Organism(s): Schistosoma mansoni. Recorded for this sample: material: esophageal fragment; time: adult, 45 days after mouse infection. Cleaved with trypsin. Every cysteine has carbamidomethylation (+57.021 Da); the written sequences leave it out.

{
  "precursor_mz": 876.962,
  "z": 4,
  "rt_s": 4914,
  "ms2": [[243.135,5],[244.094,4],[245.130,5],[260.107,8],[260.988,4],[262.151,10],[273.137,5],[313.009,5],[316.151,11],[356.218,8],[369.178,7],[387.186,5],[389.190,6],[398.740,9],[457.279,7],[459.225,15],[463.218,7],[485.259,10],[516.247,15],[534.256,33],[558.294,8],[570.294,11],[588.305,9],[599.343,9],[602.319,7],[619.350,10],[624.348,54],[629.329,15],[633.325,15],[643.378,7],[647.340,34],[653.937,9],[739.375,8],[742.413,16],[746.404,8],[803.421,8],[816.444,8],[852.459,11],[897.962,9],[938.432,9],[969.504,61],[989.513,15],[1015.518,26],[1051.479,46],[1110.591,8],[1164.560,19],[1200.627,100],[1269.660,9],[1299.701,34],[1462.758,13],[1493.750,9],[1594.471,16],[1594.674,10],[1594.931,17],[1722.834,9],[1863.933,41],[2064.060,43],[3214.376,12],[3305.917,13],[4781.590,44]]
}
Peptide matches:
1. LPFVDVATGSLGQGVSIAAGMAYVGKYIDKASYR (very likely)
Molecular formula: C159H250N40O47S | Calculated monoisotopic mass: 3503.8123 Da | Intensity explained: 48% | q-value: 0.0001 | Neutral mass: 3503.819 Da | Order taken from the database: L1-V4, D5-A7, T8-Q13, G14-V15, S16-I17, A18-A22, G25-K26, K30-R34
Explained peaks: 624.348 (y5); 739.375 (y6); 852.459 (y7); 1015.518 (y8); 1200.627 (y10); 1299.701 (y11); 1462.758 (y12); 1863.933 (y17); 2064.060 (y19); 1110.591 (y21^2+); 457.279 (b4); 742.413 (b7); 969.504 (b10-18); 245.130 (PF internal); 260.107 (AGM internal); 387.186 (DVAT internal); 459.225 (PFVD internal); 558.294 (PFVDV internal); 629.329 (PFVDVA internal)